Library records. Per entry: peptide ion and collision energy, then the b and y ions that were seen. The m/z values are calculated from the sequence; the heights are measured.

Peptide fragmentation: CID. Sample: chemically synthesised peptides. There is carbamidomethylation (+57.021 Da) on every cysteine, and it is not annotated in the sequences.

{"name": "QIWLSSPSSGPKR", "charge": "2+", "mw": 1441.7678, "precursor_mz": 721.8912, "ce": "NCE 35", "ions": [[428.229, 25, "b3"], [457.288, 6, "y4"], [508.280, 6, "y10++"], [541.313, 12, "b4"], [544.320, 6, "y5"], [601.320, 94, "y11++"], [628.345, 12, "b5"], [657.862, 6, "y12++"], [715.377, 6, "b6"], [728.405, 62, "y7"], [815.437, 62, "y8"], [902.469, 100, "y9"], [1015.553, 44, "y10"], [1201.632, 50, "y11"]]}

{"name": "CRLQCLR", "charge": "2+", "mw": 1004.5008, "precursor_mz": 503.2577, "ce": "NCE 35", "ions": [[175.119, 53, "y1"], [279.644, 5, "b4++"], [288.203, 26, "y2"], [317.139, 30, "b2"], [345.192, 8, "y5++"], [359.660, 16, "b5++"], [416.202, 16, "b6++"], [423.242, 10, "y6++"], [430.223, 17, "b3"], [448.234, 42, "y3"], [558.282, 46, "b4"], [576.292, 49, "y4"], [689.376, 100, "y5"], [718.312, 47, "b5"], [831.396, 68, "b6"]]}

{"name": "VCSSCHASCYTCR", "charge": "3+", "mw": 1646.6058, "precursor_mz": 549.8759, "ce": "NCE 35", "ions": [[260.106, 9, "b2"], [366.134, 2, "b6++"], [401.652, 2, "b7++"], [436.197, 2, "y3"], [445.168, 2, "b8++"], [459.184, 1, "y7++"], [527.713, 7, "y8++"], [599.261, 3, "y4"], [607.729, 2, "y9++"], [651.245, 6, "y10++"], [694.761, 100, "y11++"], [759.291, 3, "y5"], [774.776, 22, "y12++"], [846.323, 3, "y6"], [917.360, 1, "y7"]]}

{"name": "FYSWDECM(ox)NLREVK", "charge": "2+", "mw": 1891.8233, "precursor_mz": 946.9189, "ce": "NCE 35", "ions": [[398.171, 11, "b3"], [531.325, 22, "y4"], [597.784, 11, "y9++"], [699.277, 33, "b5"], [748.337, 22, "y11++"], [758.452, 22, "y6"], [759.811, 78, "b11++"], [791.853, 100, "y12++"], [824.332, 44, "b12++"], [873.385, 22, "y13++"], [1065.518, 33, "y8"], [1194.561, 78, "y9"], [1309.588, 33, "y10"], [1518.614, 11, "b11"], [1582.699, 11, "y12"], [1647.657, 33, "b12"], [1746.725, 22, "b13"]]}

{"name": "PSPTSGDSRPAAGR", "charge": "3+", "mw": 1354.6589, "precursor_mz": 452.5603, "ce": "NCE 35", "ions": [[175.119, 2, "y1"], [185.092, 9, "b2"], [232.140, 7, "y2"], [236.137, 46, "y5++"], [303.178, 12, "y3"], [357.704, 38, "y7++"], [374.215, 21, "y4"], [443.207, 100, "b9++"], [443.728, 46, "y9++"], [471.267, 61, "y5"], [487.244, 5, "y10++"], [491.733, 5, "b10++"], [527.246, 5, "b6"], [537.768, 4, "y11++"], [562.770, 7, "b12++"], [586.294, 57, "y12++"], [591.281, 4, "b13++"], [627.369, 4, "y6"], [629.810, 14, "y13++"], [642.273, 9, "b7"], [885.406, 14, "b9"], [886.449, 7, "y9"]]}

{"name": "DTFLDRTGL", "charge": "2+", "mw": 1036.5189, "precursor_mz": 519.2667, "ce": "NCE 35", "ions": [[189.123, 19, "y2"], [217.082, 18, "b2"], [290.171, 12, "y3"], [364.150, 32, "b3"], [411.229, 82, "y7++"], [425.209, 2, "b7++"], [446.272, 17, "y4"], [453.719, 9, "b8++"], [461.753, 3, "y8++"], [477.234, 32, "b4"], [561.299, 100, "y5"], [592.261, 8, "b5"], [674.383, 89, "y6"], [748.362, 19, "b6"], [821.452, 60, "y7"], [849.410, 17, "b7"], [906.432, 11, "b8"]]}

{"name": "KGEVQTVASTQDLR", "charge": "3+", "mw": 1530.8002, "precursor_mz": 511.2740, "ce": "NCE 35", "ions": [[288.203, 50, "y2"], [360.188, 8, "y6++"], [371.708, 75, "b7++"], [395.706, 25, "y7++"], [403.230, 33, "y3"], [407.227, 100, "b8++"], [450.743, 8, "b9++"], [531.289, 50, "y4"], [565.296, 17, "b11++"], [622.810, 17, "b12++"], [632.336, 25, "y5"], [643.341, 33, "b6"], [679.352, 17, "b13++"], [719.368, 58, "y6"], [742.409, 50, "b7"], [790.405, 75, "y7"], [813.446, 33, "b8"]]}

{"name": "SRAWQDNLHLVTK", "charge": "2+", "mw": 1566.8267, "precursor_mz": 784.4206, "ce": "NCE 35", "ions": [[248.160, 4, "y2"], [347.229, 10, "y3"], [460.313, 9, "y4"], [486.238, 1, "b8++"], [501.257, 2, "b4"], [554.768, 82, "b9++"], [597.372, 22, "y5"], [611.310, 100, "b10++"], [629.315, 5, "b5"], [660.844, 73, "b11++"], [662.854, 4, "y11++"], [710.456, 4, "y6"], [711.368, 25, "b12++"], [740.905, 2, "y12++"], [744.342, 45, "b6"], [824.499, 24, "y7"], [858.385, 6, "b7"], [939.526, 4, "y8"], [971.469, 29, "b8"], [1067.584, 2, "y9"], [1108.528, 21, "b9"], [1221.612, 22, "b10"], [1253.664, 1, "y10"], [1320.681, 16, "b11"], [1324.701, 3, "y11"]]}

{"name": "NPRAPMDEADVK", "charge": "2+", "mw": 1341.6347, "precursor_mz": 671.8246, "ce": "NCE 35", "ions": [[246.181, 30, "y2"], [334.171, 1, "b6++"], [361.208, 4, "y3"], [368.204, 5, "b3"], [432.245, 9, "y4"], [439.241, 6, "b4"], [456.206, 3, "b8++"], [488.226, 1, "y9++"], [491.724, 6, "b9++"], [549.238, 18, "b10++"], [561.288, 31, "y5"], [566.277, 11, "y10++"], [598.772, 3, "b11++"], [614.803, 5, "y11++"], [782.361, 47, "b7"], [904.408, 7, "y8"], [911.404, 15, "b8"], [975.445, 8, "y9"], [982.441, 7, "b9"], [1097.468, 100, "b10"], [1196.536, 24, "b11"]]}

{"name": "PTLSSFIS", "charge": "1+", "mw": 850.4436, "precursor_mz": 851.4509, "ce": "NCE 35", "ions": [[312.192, 5, "b3"], [366.202, 2, "y3"], [399.224, 14, "b4"], [453.234, 1, "y4"], [486.256, 7, "b5"], [540.266, 3, "y5"], [633.324, 73, "b6"], [653.350, 6, "y6"], [746.408, 100, "b7"]]}